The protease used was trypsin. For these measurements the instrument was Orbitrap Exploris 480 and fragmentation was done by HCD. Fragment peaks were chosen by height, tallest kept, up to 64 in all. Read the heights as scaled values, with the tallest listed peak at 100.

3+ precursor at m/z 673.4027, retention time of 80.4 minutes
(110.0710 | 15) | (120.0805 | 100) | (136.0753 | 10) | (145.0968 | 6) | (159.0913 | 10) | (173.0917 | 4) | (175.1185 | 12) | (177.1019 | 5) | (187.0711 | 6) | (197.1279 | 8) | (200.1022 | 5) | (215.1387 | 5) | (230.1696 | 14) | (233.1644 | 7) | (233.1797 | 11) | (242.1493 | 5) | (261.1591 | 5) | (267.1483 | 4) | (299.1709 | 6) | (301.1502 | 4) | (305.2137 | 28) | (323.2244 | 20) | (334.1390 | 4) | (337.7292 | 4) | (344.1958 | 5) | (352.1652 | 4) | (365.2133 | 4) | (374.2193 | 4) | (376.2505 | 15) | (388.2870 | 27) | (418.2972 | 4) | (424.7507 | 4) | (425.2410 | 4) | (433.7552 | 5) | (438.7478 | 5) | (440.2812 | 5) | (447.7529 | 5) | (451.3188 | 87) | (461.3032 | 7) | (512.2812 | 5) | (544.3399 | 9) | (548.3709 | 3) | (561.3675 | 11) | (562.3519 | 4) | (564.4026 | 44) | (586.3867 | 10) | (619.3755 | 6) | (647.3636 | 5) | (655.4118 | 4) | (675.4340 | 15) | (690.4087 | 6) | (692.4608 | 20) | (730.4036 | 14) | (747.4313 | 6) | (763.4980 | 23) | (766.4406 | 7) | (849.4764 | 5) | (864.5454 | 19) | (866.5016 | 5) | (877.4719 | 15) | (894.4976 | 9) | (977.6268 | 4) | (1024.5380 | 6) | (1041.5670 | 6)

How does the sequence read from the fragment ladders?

Neutral mass 2017.186 Da (precursor m/z 673.4027, 3+).

y-ion ladder, read starting at the C-terminus, from H2O plus a proton (19.018):
y1 451.3188: +432.3010 = K(+304.21)
y2 564.4026: +113.0838 = L/I
y3 692.4608: +128.0582 = Q
y4 763.4980: +71.0372 = A
y5 864.5454: +101.0474 = T
y6 977.6268: +113.0814 = L/I
Step from the last y ion to MH+: 1040.57 = an unresolved gap

The b series goes from the N-terminus, and its starting value is a proton (1.007):
b2 561.3675: +560.3602 = maybe K(+304.21) + Q; order not shown
b3 690.4087: +129.0412 = E
b4 747.4313: +57.0226 = G
b5 894.4976: +147.0663 = F
b6 1041.5670: +147.0694 = F

Combined: [gap 560.3602]EGFFLTAQLK[TMTpro]. These steps give only the mass of each gap. Read L as L or I.

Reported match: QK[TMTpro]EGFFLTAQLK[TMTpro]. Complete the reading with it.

QK[TMTpro] accounts for the 560.3602 gap (calc. 560.361).
Calculated mass 2017.186 Da; observed 2017.186 Da.

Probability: 0.99
Annotated peaks: immonium F (120.08), internal TA-CO (145.10), internal TA (173.09), internal EG (187.07), internal LT-H2O (197.13), internal AQ (200.10), internal LT (215.14), internal FL-CO (233.16), internal QL (242.15), internal FL (261.16), internal TAQ (301.15), cleaved tag (305.21), internal EGF (334.14), internal GFF (352.17), b4-H2O(2+) (365.21), b4(2+) (374.22), b5-H2O(2+) (438.75), b5(2+) (447.75), y1 (451.32), b6-H2O(2+) (512.28), b2-NH3 (544.34), b2 (561.37), internal K[TMTpro]E (562.35), y2 (564.40), internal K[TMTpro]EG (619.38), y3-NH3 (675.43), b3 (690.41), y3 (692.46), b4-NH3 (730.40), b4 (747.43), y4 (763.50), internal K[TMTpro]EGF (766.44), y5 (864.55), a5 (866.50), b5-NH3 (877.47), b5 (894.50), y6 (977.63), b6-NH3 (1024.54), b6 (1041.57)